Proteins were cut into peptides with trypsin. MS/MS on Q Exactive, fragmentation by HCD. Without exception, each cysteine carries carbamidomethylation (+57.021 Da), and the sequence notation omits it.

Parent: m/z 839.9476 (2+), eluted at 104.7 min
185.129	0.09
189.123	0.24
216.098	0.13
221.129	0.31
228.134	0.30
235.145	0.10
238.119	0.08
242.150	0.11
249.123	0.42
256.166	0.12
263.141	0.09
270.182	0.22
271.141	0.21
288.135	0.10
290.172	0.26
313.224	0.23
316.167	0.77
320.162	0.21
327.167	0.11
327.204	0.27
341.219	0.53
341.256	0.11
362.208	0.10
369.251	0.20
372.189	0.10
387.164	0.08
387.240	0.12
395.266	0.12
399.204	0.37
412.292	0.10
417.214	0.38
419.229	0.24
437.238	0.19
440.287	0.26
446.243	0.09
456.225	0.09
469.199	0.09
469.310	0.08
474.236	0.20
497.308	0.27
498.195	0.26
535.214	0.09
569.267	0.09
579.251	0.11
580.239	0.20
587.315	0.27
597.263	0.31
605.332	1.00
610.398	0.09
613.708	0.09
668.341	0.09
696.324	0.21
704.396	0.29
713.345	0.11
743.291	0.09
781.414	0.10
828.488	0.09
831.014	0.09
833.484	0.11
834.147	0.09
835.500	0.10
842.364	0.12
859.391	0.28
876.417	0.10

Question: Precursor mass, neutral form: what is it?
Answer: It is 1677.881 Da, since (m/z − 1.00728) × 2 gives that value.

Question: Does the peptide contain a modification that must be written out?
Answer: The answer is no.

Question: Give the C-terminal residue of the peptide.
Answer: The residue is leucine or isoleucine (L/I).

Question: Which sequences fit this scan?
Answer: VQNTNGVYVVPAFTGL, secure, 99%

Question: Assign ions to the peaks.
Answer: 189.123 [y(2)]; 228.134 [b(2)]; 271.141 [int. NGV]; 290.172 [y(3)]; 316.167 [int. PAF]; 320.162 [int. GVY]; 362.208 [int. VYV]; 372.189 [int. TNGV]; 387.164 [int. NTNG]; 417.214 [int. PAFT]; 419.229 [y(4)-H2O]; 437.238 [y(4)]; 474.236 [int. PAFTG]; 587.315 [y(6)-H2O]; 597.263 [b(6)-NH3]; 605.332 [y(6)]; 696.324 [b(7)-NH3]; 704.396 [y(7)]; 859.391 [b(8)-NH3]; 876.417 [b(8)]

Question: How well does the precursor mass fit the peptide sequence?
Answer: With a calculated m/z of 839.9436, the error comes to +4.8 ppm.

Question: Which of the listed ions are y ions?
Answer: y2, y3, y4, y6 and y7.